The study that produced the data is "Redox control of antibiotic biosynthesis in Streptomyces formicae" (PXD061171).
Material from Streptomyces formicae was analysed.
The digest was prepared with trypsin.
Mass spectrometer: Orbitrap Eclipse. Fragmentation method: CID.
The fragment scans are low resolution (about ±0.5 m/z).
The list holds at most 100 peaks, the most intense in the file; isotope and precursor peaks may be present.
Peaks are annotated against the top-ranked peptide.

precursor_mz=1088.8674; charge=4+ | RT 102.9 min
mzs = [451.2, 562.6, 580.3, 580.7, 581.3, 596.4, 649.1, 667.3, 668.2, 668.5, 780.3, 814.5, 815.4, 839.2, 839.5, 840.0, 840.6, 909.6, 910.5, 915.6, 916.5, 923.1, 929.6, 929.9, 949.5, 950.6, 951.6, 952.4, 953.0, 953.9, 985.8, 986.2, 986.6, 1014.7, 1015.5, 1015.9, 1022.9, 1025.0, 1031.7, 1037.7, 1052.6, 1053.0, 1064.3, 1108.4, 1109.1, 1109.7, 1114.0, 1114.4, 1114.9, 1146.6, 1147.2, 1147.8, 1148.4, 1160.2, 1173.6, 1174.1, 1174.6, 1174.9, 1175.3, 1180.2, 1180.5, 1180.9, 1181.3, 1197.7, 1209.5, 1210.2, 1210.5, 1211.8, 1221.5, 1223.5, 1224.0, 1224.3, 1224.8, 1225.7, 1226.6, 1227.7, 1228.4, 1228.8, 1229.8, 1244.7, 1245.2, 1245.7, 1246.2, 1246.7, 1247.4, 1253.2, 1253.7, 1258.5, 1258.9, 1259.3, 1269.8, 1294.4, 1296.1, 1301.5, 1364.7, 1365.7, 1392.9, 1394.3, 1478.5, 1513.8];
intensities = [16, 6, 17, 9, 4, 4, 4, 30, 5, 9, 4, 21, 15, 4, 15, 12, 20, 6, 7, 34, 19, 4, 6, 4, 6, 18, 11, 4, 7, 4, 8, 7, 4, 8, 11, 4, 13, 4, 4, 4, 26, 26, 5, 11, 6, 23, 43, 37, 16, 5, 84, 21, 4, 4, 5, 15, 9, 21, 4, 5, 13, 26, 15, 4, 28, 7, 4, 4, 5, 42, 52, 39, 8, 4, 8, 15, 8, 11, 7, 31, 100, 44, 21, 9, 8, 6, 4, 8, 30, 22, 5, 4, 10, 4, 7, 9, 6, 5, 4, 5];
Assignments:
451.2,y1+
580.3,y2+
667.3,y3+
668.2,y3+ 13C
814.5,y4+
839.5,b11++
915.6,y5+
916.5,y5+ 13C
1014.7,y6+
1146.6,b9+
1174.1,b18++ or y30+++
1209.5,b19++
1227.7,b10-H2O+
1245.2,b20++
1245.7,b10+
1259.3,y33+++
1269.8,y9+
1392.9,b24++
Match: (tmtpro)-VSSGTPVITVK(tmtpro)PNSAAVEAAPAAGAVEALAVTFSEK(tmtpro)
Match probability: 99%
Chemical formula: C176[13C]21H326N42[15N]6O60
Calculated monoisotopic mass: 4351.4461 Da
Bond coverage: 14 of 35
Protein match: Electron transfer flavoprotein, alpha subunit (KY5_0896c, A0A291Q368)
Protein positions: 142-177
Taxon: Streptomyces formicae
Measured neutral mass: 4351.440 Da
Order not fixed by the main ion series: V1-S3, G4-T9, P12-A19, P21-G24, A25-E27, A28-A30